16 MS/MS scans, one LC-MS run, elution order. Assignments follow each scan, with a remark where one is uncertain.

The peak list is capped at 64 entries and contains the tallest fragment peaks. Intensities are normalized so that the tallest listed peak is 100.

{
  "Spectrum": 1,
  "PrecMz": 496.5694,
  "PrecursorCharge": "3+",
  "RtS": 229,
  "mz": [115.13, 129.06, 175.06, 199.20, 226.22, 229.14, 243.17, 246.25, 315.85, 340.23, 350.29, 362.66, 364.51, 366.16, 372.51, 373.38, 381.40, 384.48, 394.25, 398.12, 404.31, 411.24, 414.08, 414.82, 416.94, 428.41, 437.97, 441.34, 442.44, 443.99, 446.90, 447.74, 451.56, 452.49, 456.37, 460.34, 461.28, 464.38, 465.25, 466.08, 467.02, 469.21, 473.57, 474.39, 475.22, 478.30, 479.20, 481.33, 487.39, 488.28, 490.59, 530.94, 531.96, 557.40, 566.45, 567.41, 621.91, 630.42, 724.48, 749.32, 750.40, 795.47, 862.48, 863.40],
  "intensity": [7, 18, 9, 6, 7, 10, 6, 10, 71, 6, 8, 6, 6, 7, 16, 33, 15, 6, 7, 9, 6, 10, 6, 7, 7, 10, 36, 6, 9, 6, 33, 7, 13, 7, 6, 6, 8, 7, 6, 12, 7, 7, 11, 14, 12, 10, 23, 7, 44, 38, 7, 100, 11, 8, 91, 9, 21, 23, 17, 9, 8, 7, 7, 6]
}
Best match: GGNQASVEN[+0.9840]GNAGRR [leaning, 80%] / GGNQASVENGN[+0.9840]AGRR [doubtful, 10%]
The fragments leave the site open.
Neutral mass: 1486.686 Da
Annotation, taking the likeliest candidate: 115.13 b2, 175.06 y1, 229.14 b3, 315.85 y6(2+), 340.23 b4-NH3, 372.51 b8(2+), 373.38 y7(2+), 411.24 b5-NH3, 428.41 b5, 437.97 y8(2+), 441.34 y4-H2O, 487.39 y9(2+), 530.94 y10(2+), 557.40 y11-H2O(2+), 566.45 y11(2+), 630.42 y6 or y12(2+)

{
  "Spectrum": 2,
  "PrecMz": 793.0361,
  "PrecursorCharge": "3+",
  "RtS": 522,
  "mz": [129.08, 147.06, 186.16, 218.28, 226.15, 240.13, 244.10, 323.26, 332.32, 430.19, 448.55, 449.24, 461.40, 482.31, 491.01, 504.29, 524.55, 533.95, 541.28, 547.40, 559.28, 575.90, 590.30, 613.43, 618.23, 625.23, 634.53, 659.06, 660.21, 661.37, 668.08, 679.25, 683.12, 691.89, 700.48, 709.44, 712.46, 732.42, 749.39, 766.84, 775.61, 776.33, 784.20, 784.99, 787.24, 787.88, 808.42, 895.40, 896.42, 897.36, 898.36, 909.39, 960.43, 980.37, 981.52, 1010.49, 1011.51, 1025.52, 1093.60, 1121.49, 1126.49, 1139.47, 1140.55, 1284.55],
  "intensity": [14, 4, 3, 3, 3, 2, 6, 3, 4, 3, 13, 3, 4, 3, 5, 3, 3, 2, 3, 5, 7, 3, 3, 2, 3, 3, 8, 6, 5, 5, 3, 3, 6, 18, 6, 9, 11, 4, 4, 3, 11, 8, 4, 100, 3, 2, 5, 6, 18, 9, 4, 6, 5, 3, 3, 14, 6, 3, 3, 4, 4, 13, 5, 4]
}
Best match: EKVHENENIGTTEPGEHQ[+0.9840]EAK [fairly confident, 95%]
Molecular formula: C98H153N29O40 | Matched intensity: 21% | Neutral mass: 2376.086 Da
Annotation: 129.08 y1-H2O, 147.06 y1, 218.28 y2, 240.13 b2-H2O, 448.55 y8(2+), 575.90 b10(2+), 613.43 y5, 709.44 a6, 896.42 y8, 897.36 y8 iso1, 980.37 b8, 1025.52 y9, 1093.60 b9, 1126.49 y10, 1284.55 y12

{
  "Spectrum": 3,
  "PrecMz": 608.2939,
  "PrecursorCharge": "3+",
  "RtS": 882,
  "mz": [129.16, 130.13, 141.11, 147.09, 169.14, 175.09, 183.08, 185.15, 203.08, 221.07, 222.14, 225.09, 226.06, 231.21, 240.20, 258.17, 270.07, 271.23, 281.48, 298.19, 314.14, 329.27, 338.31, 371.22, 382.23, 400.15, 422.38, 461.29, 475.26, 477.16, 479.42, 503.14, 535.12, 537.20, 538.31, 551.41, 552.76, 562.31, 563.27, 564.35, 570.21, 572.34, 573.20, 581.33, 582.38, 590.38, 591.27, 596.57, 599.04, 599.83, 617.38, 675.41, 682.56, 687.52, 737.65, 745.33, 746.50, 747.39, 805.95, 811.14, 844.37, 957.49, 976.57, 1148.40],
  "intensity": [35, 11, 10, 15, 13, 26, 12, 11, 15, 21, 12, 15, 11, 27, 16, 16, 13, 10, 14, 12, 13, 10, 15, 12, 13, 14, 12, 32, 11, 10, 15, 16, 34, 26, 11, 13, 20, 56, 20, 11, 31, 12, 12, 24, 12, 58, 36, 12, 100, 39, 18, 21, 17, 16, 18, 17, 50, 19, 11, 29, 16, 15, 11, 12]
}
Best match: DSQ[+0.9840]EEEKTEALTSAKR [fairly confident, 95%]
Molecular formula: C73H123N21O33 | Matched intensity: 39% | Neutral mass: 1821.860 Da
Annotation: 175.09 y1, 185.15 b2-H2O, 203.08 b2, 231.21 y4(2+) or b4(2+), 314.14 b3-H2O, 338.31 y6(2+), 461.29 y4, 552.76 y10(2+), 562.31 y5, 563.27 y5 iso1, 570.21 y15(3+), 573.20 b5-NH3, 590.38 b5, 617.38 y11(2+), 675.41 y6, 746.50 y7, 747.39 y7 iso1, 811.14 y14(2+), 976.57 y9, 1148.40 b10

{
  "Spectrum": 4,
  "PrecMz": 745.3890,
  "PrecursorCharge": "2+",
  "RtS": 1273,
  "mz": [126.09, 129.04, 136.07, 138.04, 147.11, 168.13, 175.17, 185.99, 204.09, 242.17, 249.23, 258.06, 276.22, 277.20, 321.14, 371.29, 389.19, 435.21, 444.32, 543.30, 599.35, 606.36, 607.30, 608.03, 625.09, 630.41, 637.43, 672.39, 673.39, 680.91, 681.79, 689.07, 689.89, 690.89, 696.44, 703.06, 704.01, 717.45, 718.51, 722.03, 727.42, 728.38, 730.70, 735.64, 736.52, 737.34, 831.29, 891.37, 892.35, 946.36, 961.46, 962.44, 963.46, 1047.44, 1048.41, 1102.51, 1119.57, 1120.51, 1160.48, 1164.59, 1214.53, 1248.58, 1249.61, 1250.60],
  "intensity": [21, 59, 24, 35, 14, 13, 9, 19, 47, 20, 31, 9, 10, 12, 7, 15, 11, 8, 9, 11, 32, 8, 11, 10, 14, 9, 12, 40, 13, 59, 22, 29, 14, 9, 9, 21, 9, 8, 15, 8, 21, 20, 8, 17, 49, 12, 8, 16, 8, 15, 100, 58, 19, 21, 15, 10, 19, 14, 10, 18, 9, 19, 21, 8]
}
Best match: GGSDGC[+57.0215]KTPKLIEK [doubtful, 35%] / QSLMDLQERLEK [doubtful, 5%]
Different peptides fit this precursor.
Neutral mass: 1488.763 Da
Annotation, taking the likeliest candidate: 129.04 y1-H2O, 147.11 y1, 258.06 y2-H2O, 276.22 y2, 371.29 y3-H2O, 389.19 y3, 608.03 b12(2+), 630.41 y5, 672.39 b13(2+), 727.42 y6, 736.52 prec-H2O(2+), 1214.53 b12

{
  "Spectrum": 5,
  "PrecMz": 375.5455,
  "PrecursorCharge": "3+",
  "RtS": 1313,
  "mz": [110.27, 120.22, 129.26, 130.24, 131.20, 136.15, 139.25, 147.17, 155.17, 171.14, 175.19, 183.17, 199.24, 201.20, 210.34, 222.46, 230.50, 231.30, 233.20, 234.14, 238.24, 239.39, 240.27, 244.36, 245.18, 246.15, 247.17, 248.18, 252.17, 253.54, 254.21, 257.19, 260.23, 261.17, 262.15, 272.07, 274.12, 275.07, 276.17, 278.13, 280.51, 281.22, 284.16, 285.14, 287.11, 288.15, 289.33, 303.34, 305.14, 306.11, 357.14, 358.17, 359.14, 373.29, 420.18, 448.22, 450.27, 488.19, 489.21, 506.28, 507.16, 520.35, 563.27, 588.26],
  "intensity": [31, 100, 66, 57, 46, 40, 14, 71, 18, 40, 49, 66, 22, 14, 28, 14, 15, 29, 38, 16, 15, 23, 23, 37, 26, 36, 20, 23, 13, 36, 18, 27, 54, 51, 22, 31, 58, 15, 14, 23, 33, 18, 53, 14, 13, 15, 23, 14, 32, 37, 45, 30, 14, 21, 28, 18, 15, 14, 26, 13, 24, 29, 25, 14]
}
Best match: unassigned
Neutral mass: 1123.615 Da

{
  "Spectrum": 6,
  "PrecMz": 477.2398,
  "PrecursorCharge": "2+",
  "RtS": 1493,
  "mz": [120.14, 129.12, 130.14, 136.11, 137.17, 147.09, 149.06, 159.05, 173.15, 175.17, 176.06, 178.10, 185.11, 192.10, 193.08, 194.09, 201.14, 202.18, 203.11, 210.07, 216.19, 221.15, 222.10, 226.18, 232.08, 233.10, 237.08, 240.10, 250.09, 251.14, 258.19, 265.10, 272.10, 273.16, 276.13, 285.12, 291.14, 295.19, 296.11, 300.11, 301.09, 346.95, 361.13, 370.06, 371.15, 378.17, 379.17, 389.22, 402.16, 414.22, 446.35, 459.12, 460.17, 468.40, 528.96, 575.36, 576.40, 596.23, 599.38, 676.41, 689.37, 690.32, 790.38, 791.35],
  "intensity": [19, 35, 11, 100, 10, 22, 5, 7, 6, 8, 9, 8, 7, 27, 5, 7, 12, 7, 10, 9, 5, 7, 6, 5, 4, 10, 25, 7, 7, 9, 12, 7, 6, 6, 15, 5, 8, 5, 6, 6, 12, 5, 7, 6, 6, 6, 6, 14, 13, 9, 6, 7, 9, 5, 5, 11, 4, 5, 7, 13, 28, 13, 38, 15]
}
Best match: YTNWIQ[+0.9840]K [confident, 99%]
Molecular formula: C45H64N10O13 | Matched intensity: 35% | Neutral mass: 952.465 Da
Annotation: 129.12 y1-H2O, 147.09 y1, 159.05 imm. W, 237.08 a2, 258.19 y2-H2O, 265.10 b2, 276.13 y2, 361.13 b3-H2O, 379.17 b3, 389.22 y3, 575.36 y4, 576.40 y4 iso1, 689.37 y5, 690.32 y5 iso1, 790.38 y6, 791.35 y6 iso1

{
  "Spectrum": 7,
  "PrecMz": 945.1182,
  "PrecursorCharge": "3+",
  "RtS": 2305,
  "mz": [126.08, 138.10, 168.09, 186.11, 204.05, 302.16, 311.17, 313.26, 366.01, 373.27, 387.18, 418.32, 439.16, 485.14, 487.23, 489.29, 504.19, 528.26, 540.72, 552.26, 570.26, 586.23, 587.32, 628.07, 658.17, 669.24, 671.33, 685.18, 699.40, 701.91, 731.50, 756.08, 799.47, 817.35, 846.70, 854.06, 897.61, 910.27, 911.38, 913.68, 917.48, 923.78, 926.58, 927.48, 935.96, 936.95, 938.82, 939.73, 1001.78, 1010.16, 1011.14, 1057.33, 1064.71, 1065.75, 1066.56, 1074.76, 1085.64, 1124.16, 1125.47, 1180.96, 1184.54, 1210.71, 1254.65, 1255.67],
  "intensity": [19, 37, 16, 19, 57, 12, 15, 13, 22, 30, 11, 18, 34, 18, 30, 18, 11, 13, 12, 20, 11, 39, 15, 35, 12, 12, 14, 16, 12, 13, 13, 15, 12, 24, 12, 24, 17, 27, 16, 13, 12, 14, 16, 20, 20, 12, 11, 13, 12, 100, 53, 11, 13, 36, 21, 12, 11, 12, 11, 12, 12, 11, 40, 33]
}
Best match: QAQQMVQPQSPVAVSQSKPGC[+57.0215]YDN[+0.9840]GK [tentative, 40%] / QAQQMVQPQSPVAVSQSKPGC[+57.0215]YDNGK selected as M+1 [tentative, 40%] / QAQQMVQPQSPVAVSQ[+0.9840]SKPGC[+57.0215]YDNGK [doubtful, 5%]
Neutral mass: 2832.333 Da
Annotation, taking the likeliest candidate: 186.11 y2-H2O, 204.05 y2, 302.16 y3-NH3, 311.17 b3-NH3, 439.16 b4-NH3, 570.26 b5-NH3 or y16(3+), 628.07 y11(2+), 669.24 b6-NH3, 671.33 y12(2+), 1010.16 y19(2+) or b19(2+), 1065.75 y20-H2O(2+), 1074.76 y20(2+), 1124.16 y21(2+), 1254.65 y11, 1255.67 y11 iso1

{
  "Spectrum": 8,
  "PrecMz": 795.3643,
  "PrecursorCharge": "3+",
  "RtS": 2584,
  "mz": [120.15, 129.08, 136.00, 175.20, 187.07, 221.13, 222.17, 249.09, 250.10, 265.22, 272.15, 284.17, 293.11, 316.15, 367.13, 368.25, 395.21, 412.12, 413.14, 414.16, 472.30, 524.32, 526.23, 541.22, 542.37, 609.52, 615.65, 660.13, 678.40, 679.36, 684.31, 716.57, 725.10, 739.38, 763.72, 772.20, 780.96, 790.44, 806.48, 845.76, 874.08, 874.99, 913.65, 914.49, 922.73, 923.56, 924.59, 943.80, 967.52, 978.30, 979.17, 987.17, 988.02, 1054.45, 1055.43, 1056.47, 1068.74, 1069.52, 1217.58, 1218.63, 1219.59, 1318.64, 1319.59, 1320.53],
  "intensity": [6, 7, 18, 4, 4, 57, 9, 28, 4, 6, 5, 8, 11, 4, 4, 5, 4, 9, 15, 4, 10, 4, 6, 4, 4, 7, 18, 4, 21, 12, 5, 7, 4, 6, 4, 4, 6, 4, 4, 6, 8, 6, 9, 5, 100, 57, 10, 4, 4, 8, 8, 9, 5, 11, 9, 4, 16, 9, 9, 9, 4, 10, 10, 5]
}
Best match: unassigned
Neutral mass: 2383.071 Da

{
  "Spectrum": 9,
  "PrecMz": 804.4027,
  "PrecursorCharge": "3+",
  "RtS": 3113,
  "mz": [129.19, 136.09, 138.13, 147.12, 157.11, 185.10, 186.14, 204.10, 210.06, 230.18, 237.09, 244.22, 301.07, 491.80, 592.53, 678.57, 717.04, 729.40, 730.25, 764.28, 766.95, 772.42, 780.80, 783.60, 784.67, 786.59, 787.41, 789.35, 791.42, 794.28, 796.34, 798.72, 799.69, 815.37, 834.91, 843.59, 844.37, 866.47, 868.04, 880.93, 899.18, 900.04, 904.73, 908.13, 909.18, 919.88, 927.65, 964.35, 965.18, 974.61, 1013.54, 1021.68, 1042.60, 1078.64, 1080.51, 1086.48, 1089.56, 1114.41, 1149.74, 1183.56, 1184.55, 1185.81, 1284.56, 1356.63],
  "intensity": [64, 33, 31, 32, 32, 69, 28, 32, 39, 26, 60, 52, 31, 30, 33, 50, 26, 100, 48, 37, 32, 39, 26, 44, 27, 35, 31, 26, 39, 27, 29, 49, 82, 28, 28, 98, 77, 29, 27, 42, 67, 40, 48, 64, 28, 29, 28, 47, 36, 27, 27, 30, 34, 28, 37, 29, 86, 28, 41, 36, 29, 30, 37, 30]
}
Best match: LAANDLQGCAVATGPYHPIWTGR [confident, 98%]
Molecular formula: C107H163N31O31S | Matched intensity: 34% | Neutral mass: 2410.186 Da
Annotation: 136.09 imm. Y, 157.11 a2 or y1-H2O, 185.10 b2, 592.53 y10(2+), 678.57 y12(2+), 729.40 y6, 730.25 y6 iso1, 766.95 y22(3+), 798.72 prec-H2O(3+), 815.37 y15(2+), 843.59 y16(2+), 866.47 y7, 964.35 y18(2+), 1021.68 y19(2+), 1078.64 y20(2+), 1114.41 y21(2+), 1149.74 y22(2+), 1183.56 y10, 1184.55 y10 iso1, 1284.56 y11

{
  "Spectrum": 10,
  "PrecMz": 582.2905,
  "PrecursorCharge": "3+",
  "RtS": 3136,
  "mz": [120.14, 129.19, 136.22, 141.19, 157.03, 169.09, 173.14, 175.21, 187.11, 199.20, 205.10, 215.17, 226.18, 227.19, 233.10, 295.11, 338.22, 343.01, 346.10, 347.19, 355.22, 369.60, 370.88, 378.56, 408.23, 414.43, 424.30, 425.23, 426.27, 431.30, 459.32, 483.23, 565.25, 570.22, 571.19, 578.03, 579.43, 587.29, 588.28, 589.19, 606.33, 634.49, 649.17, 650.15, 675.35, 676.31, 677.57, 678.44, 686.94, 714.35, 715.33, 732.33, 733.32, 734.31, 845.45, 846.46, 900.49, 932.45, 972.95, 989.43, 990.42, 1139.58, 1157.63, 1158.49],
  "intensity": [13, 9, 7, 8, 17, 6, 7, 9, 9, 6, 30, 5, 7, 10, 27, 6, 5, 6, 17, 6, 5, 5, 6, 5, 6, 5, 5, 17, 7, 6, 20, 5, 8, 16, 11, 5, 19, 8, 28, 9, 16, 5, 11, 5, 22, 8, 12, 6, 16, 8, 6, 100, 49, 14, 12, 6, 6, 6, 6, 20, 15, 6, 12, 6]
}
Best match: TMLLQ[+0.9840]PAGSLGSYSYR [fairly confident, 90%]
Molecular formula: C77H121N19O25S | Matched intensity: 61% | Neutral mass: 1743.850 Da
Annotation: 136.22 imm. Y, 157.03 y1-H2O, 175.21 y1, 205.10 a2, 215.17 b2-H2O, 233.10 b2, 338.22 y2, 346.10 b3, 408.23 y3-NH3, 425.23 y3, 431.30 a4, 459.32 b4, 579.43 y11(2+) or b12(2+), 588.28 y4 or b5, 675.35 y5, 676.31 y5 iso1, 714.35 y6-H2O, 732.33 y6, 733.32 y6 iso1, 845.45 y7, 846.46 y7 iso1, 900.49 b9, 932.45 y8, 989.43 y9, 990.42 y9 iso1, 1157.63 b12 or y11

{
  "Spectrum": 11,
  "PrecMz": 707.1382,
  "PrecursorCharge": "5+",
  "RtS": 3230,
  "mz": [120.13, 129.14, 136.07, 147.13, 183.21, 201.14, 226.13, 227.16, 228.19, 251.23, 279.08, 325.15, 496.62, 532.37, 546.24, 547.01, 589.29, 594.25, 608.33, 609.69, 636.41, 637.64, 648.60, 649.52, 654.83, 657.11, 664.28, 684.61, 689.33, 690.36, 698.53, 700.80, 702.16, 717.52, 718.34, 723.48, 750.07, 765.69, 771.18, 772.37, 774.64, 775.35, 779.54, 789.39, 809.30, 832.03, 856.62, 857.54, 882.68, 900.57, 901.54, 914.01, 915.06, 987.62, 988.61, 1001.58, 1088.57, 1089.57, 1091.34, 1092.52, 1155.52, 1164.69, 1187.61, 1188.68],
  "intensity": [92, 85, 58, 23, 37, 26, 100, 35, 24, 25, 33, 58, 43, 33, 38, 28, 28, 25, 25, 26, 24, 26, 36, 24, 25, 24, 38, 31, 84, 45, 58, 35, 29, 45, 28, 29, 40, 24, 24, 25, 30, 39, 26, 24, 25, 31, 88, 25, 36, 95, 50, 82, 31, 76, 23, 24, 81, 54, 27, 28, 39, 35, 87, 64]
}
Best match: YASERN[+0.9840]GVNVISGPIFDYDYDGLHDTEDKIK [doubtful, 35%]
Neutral mass: 3530.655 Da
Annotation: 120.13 imm. F, 129.14 y1-H2O, 136.07 imm. Y, 147.13 y1, 546.24 b10(2+), 589.29 b5-H2O, 609.69 y15(3+), 717.52 y12(2+), 723.48 b14(2+), 856.62 y14(2+), 914.01 y15(2+), 987.62 y16(2+), 1091.34 b10, 1092.52 y18(2+), 1155.52 y10, 1164.69 y20(2+)

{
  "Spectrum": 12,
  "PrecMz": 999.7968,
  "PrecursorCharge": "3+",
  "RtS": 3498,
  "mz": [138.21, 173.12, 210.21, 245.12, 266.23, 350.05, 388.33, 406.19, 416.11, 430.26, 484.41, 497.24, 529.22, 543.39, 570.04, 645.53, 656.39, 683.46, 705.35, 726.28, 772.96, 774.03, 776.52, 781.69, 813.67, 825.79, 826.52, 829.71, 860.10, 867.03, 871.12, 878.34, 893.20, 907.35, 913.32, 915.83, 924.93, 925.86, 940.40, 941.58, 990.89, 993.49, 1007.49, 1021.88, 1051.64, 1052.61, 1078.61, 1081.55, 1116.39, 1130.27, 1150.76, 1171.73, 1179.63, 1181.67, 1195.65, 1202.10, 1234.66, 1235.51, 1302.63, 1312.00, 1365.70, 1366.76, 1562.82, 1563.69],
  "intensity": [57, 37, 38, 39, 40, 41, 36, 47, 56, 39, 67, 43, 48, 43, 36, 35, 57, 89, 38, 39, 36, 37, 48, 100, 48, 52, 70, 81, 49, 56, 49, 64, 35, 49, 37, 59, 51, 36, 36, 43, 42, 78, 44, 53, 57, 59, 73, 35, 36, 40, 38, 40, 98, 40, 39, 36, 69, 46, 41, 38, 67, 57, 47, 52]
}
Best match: N[+0.9840]GNELSDFQTNVDPVGESVSYSIHSTAK selected as M+1 [fairly confident, 90%]
Molecular formula: C127H194N34O50 | Matched intensity: 26% | Neutral mass: 2996.369 Da (M+1 peak)
Annotation: 173.12 b2, 406.19 y4, 416.11 b4, 529.22 b5, 543.39 y5, 656.39 y6, 781.69 y15(2+), 878.34 b8, 993.49 y9, 1179.63 y11, 1234.66 y23(2+), 1365.70 y13, 1366.76 y13 iso1

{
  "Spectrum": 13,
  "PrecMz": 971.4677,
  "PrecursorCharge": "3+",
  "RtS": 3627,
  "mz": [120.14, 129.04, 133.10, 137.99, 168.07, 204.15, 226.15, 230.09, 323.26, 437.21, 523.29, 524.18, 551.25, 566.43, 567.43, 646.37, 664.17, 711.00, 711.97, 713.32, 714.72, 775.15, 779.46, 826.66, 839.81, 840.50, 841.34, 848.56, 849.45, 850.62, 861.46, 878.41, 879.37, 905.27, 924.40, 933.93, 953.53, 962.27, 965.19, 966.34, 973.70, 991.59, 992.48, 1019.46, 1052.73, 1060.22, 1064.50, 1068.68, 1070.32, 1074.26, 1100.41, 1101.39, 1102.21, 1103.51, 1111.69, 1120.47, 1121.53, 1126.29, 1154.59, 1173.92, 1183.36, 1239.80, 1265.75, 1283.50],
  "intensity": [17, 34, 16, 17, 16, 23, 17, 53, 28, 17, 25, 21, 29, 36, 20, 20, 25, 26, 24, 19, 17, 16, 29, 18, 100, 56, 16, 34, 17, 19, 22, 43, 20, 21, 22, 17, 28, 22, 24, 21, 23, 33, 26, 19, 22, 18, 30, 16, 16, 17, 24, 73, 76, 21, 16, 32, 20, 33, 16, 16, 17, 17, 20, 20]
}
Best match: no confident match
Neutral mass: 2911.381 Da

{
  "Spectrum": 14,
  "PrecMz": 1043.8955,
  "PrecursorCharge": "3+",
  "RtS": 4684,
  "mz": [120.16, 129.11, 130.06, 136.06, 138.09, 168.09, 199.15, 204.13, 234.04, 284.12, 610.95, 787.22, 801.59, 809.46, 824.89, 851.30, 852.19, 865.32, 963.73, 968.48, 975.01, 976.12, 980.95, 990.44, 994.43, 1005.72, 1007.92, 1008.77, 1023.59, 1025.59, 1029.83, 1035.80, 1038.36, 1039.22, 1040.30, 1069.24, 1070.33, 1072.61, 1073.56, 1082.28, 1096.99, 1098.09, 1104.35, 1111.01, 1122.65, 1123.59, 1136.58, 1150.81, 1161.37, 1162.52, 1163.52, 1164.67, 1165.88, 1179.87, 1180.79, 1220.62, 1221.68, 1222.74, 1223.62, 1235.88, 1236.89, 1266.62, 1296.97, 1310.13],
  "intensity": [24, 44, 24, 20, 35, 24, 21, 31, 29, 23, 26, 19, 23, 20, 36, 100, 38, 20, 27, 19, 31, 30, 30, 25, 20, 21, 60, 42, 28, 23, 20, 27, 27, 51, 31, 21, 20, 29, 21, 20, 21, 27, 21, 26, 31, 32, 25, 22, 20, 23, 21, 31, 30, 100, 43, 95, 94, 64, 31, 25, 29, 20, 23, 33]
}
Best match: none found
Neutral mass: 3128.665 Da

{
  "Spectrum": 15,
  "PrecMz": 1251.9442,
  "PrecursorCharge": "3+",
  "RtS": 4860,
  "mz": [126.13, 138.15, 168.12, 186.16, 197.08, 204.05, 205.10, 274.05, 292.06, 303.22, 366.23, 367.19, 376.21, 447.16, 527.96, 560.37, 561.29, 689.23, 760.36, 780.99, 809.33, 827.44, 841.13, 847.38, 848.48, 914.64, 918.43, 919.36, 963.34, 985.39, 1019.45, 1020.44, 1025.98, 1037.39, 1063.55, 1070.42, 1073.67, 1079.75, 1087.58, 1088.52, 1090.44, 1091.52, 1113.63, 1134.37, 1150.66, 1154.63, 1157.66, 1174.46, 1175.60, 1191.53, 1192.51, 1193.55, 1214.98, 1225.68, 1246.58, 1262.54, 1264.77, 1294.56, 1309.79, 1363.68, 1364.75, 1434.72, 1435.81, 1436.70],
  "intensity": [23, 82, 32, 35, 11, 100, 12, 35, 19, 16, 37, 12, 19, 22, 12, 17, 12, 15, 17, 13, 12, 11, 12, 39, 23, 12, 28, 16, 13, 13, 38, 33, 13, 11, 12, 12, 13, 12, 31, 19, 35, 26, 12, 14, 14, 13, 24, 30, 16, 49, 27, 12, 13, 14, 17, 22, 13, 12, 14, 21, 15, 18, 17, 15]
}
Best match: VYLALGDQ[+0.9840]NLSPDVTLEGDAFVATATATASAEQEGAR selected as M+1 [fairly confident, 90%]
Molecular formula: C161H254N42O61 | Matched intensity: 38% | Neutral mass: 3752.811 Da (M+1 peak)
Annotation: 303.22 y3, 376.21 b3, 447.16 b4, 560.37 b5, 689.23 y6, 760.36 y7, 841.13 y17(2+), 847.38 y8, 848.48 y8 iso1, 918.43 y9, 919.36 y9 iso1, 1019.45 y10, 1090.44 y11, 1091.52 y11 iso1, 1134.37 y23(2+), 1191.53 y12, 1192.51 y12 iso1, 1246.58 b24(2+), 1262.54 y13, 1363.68 y14, 1364.75 y14 iso1, 1434.72 y15, 1435.81 y15 iso1

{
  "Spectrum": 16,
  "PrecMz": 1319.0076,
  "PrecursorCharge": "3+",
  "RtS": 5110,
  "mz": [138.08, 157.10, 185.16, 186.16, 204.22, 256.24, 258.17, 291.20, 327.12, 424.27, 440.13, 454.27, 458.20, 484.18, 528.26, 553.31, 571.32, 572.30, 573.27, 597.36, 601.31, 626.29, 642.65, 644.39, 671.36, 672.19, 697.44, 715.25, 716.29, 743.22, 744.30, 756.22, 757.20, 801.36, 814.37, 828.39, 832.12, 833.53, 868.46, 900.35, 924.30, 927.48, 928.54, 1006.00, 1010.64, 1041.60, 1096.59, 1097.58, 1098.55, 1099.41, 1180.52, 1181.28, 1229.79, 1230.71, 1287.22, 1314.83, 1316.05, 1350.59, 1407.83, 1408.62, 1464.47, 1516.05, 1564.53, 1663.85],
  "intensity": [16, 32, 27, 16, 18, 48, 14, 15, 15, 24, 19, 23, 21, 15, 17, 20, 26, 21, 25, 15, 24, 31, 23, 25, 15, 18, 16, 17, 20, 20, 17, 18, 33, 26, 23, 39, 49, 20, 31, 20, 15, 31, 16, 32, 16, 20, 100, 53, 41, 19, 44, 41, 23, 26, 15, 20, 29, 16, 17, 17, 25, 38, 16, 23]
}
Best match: AIAAN[+0.9840]EADAVTLDAGLVYDAYLAPNNLKPVVAEFYGSK [fairly confident, 95%]
Molecular formula: C180H276N42O58 | Matched intensity: 48% | Neutral mass: 3954.001 Da
Annotation: 157.10 a2, 185.16 b2, 256.24 b3, 291.20 y3, 327.12 b4, 424.27 b5-H2O, 454.27 y4, 553.31 b6-H2O, 571.32 b6, 601.31 y5, 801.36 y7, 828.39 b9, 832.12 y15(2+), 900.35 y8, 924.30 y17(2+), 927.48 b10, 928.54 b10 iso1, 1096.59 y10, 1097.58 y10 iso1, 1180.52 y21(2+), 1229.79 y22(2+), 1314.83 y24(2+), 1350.59 y25(2+), 1407.83 y26(2+), 1464.47 y27(2+), 1564.53 y29(2+)

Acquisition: The sample material stems from Homo sapiens. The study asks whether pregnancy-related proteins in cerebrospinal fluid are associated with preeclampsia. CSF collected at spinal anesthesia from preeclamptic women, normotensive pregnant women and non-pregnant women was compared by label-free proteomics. Recorded for this sample: material: cerebrospinal fluid; clinical group: non-pregnant. Protein digestion was performed with trypsin. Mass spectrometer Orbitrap Fusion Lumos, fragmentation HCD. Expect fragment mass errors of up to 0.5 m/z.